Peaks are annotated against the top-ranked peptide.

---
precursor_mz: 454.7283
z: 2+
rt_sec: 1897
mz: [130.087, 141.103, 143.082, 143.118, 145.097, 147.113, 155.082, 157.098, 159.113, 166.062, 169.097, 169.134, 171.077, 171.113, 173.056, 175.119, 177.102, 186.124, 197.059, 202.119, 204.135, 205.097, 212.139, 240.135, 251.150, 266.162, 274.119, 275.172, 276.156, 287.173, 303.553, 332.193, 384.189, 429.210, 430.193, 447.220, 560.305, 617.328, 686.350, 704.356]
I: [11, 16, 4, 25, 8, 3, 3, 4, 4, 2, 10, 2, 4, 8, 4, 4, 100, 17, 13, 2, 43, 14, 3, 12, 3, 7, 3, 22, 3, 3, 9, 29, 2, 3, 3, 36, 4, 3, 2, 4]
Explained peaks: 130.09 y1-NH3, 143.12 internal GL-CO, 147.11 y1, 171.11 internal GL, 177.10 a2, 205.10 b2, 274.12 b3-H2O, 275.17 y3, 429.21 y4-H2O, 430.19 y4-NH3, 447.22 y4, 560.31 y5, 617.33 y6, 686.35 y7-H2O, 704.36 y7
Hits:
1) GFSGLD[+57.0215]GAK 60%
2) GFSGLDGAK[+57.0215] 5%

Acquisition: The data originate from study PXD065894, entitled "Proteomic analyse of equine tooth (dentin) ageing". The material is from Equus caballus. Sample details: material: dentin. The protein sample was treated with trypsin for digestion. Analysis was carried out on Q Exactive HF.